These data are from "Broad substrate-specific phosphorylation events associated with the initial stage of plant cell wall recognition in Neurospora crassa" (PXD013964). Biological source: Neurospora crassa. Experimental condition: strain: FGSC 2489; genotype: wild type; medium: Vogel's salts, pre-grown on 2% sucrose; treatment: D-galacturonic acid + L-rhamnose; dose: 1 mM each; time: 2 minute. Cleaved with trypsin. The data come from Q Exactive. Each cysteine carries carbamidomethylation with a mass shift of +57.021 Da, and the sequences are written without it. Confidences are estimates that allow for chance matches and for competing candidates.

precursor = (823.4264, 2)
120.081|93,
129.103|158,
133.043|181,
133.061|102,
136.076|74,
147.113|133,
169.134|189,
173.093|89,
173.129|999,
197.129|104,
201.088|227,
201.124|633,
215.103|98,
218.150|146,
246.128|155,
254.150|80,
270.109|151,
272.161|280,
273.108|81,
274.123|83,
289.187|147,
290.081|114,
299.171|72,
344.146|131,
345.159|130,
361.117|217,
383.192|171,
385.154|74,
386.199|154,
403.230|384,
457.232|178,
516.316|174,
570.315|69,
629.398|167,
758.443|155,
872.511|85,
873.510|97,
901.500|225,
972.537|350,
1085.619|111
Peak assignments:
- a2, 173.129
- b2, 201.124
- y4, 403.230
- y9, 972.537
- b3, 272.161
- internal-AE, 201.088
- y8, 901.500
- internal-AEC, 361.117
- imm. C(cam), 133.043
- internal-LAE(me)E, 457.232
- y5, 516.316
- b4-H2O, 383.192
- y6, 629.398
- y1-H2O, 129.103
- internal-CL-CO, 246.128
- y7, 758.443
- y3, 289.187
- y2, 218.150
- y1, 147.113
- internal-AE(me)E, 344.146
- internal-CLA, 345.159
- internal-EC, 290.081
- y10, 1085.619
- internal-AE(me), 215.103
- internal-AE-CO, 173.093
- internal-CL, 274.123
- internal-E(me)E, 273.108
- b3-H2O, 254.150
- internal-INA, 299.171
ID: SIAECLAE(me)ELINAAK
Chance of being right: 85%
Lower-ranked matches: none in contention
Modified residues: methylation on E8 | Formula: C70H120N18O25S | Precursor mass error: -0.6 ppm | Cleavages seen: 12 of 14 | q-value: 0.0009 | Protein: Small ribosomal subunit protein uS7 (rps-5, Q7RVI1) | Protein positions: 177-191 | Precursor neutral mass: 1644.838 Da | Order taken from the database: S1-I2, E4-C5